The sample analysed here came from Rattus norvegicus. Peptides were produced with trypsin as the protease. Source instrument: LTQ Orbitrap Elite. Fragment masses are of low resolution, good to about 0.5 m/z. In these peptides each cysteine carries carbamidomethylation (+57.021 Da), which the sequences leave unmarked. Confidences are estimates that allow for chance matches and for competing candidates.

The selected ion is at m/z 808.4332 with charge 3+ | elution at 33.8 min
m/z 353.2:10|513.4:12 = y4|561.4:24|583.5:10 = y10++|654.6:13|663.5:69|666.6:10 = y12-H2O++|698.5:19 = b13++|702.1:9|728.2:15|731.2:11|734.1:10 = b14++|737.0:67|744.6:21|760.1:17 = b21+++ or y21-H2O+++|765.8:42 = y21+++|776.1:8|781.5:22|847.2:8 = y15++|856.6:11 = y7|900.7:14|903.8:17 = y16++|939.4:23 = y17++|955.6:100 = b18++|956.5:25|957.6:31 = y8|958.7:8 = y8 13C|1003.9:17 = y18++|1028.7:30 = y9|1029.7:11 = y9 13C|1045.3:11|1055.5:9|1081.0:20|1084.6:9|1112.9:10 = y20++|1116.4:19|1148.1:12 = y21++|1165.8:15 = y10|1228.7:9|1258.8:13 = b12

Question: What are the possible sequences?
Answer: KAAM[Oxidation]EALQSQALHATSQQPLRK
Confidence in the match: very high, 99%

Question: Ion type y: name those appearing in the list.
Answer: y4, y7, y8, y9, y10, y15, y16, y17, y18, y20 and y21.

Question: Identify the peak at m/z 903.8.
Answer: Ion y16++ is the peak at m/z 903.8: the last 16 residues (LQSQALHATSQQPLRK), charge 2+.

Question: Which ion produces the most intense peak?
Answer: At m/z 955.6: b18++, corresponding to the first 18 residues (KAAMEALQSQALHATSQQ), charge 2+.

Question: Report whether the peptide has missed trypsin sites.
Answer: Missed sites: 2, after K1 and R21.